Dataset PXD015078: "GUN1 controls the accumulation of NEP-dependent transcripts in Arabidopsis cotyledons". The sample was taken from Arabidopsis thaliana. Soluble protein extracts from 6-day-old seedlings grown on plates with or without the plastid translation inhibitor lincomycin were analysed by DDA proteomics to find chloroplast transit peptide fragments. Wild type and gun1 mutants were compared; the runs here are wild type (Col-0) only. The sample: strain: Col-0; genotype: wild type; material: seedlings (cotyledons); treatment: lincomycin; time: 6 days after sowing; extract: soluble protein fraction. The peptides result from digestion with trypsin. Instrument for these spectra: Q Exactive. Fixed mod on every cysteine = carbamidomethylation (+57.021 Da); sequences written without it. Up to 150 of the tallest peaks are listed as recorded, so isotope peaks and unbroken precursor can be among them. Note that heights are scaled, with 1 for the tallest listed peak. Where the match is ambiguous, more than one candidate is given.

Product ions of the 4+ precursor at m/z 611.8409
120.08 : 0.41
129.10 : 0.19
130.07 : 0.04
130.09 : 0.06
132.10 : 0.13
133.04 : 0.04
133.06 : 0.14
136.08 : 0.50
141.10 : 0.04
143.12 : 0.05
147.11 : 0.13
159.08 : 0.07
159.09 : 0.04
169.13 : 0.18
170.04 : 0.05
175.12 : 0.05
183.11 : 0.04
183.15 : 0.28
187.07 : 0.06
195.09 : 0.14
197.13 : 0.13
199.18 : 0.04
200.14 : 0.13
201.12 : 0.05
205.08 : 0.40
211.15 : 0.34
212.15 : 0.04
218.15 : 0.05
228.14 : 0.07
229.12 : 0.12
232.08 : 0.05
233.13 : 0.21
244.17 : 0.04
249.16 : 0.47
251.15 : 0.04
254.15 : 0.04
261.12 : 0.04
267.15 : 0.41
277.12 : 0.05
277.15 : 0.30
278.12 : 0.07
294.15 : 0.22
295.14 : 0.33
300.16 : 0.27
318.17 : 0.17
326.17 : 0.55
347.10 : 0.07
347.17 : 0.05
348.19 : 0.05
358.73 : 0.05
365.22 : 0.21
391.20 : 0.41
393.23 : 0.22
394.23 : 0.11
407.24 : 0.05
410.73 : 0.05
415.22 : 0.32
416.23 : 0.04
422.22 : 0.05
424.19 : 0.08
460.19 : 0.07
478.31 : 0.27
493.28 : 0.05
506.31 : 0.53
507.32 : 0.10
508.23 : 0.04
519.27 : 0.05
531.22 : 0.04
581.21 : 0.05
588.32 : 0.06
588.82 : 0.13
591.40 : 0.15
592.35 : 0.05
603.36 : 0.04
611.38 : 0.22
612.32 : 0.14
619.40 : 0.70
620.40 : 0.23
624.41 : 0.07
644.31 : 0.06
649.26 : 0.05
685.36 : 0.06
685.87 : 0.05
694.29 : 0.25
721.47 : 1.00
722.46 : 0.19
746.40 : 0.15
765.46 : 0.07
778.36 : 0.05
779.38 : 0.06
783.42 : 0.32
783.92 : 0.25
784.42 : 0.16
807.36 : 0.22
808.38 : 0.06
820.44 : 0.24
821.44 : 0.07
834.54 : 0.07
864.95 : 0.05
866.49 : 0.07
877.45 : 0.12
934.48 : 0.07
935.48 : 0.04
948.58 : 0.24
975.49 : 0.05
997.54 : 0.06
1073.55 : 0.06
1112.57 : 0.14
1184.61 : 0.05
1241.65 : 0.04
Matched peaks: 147.11 = y(1) +K, 218.15 = y(2) +A, 365.22 = y(3) +F, 183.11 = y(3)^2, 493.28 = y(4) +Q, 592.35 = y(5) +V, 820.44 = y(7) +PM, 410.73 = y(7)^2, 934.48 = y(8) +N, 1184.61 = y(10) +HL, 1241.65 = y(11) +G, 685.36 = y(12)^2 +Q, 783.42 = y(14)^2 +PV, 864.95 = y(15)^2 +Y, 195.09 = b(2) +GH, 294.15 = b(3) +V, 393.23 = b(4) +V, 506.31 = b(5) +I, 619.40 = b(6) +L, 358.73 = b(7)^2 +P, 129.10 = y(1)-H2O, 130.09 = y(1)-NH3, 200.14 = y(2)-H2O, 201.12 = y(2)-NH3, 348.19 = y(3)-NH3, 591.40 = a(6), 347.17 = int. QFA, 519.27 = int. PVQGH, 120.08 = immonium F, 136.08 = immonium Y, 394.23 = b(4) 13C, 507.32 = b(5) 13C, 620.40 = b(6) 13C, 685.87 = y(12)^2 13C, 783.92 = y(14)^2 13C, 821.44 = y(7) 13C, 935.48 = y(8) 13C
Rank 1: GHVVILPYPVQGHLNPMVQFAK (confidence 99%)
Monoisotopic mass: 2443.3198 Da; Mass error: +6.0 ppm; Bonds covered: 17 of 21; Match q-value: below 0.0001; Neutral mass: 2443.334 Da; Residues the ladder does not order: G1-H2, P9-V10, H13-L14, P16-M17